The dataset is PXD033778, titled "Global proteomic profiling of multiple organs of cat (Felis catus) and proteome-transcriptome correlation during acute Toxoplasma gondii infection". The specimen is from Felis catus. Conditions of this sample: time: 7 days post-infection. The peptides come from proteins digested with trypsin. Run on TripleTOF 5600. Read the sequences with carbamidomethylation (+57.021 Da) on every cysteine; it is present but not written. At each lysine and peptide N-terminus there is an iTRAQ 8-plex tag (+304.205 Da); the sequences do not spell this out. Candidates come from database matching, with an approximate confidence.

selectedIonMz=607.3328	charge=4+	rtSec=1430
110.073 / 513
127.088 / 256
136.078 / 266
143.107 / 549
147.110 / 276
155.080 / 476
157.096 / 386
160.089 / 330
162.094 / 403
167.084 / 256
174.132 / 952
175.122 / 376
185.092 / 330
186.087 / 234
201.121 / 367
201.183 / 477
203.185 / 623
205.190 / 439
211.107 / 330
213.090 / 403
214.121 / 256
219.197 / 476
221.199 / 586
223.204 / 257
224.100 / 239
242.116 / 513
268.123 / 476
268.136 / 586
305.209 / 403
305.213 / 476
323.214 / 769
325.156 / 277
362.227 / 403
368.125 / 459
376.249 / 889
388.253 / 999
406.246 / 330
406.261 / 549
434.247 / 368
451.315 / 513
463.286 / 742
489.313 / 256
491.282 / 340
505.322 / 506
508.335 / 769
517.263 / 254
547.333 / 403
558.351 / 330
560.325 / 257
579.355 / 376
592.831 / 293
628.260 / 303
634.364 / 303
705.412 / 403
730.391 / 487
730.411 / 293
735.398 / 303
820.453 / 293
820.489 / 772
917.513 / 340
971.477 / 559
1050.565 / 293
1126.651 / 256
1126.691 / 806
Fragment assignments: {"y1": 175.122, "intact tag": 305.213, "b1": 376.249, "b3-H2O": 558.351, "b4": 705.412, "y7": 1126.691}
Putative IDs:
1. ALSEASPDPQPPEKPVR, probability 90%
Modified residues: only the fixed ones; Molecular formula: C93[13C]14H176N28[15N]2O33; Calculated mass: 2425.3426 Da; Precursor error: -16.7 ppm; Explained intensity: 12%; Bond coverage: 4 of 16; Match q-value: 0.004; Protein's organism: Felis catus; Residues the ladder does not order: L2-E4, A5-Q10, P11-V16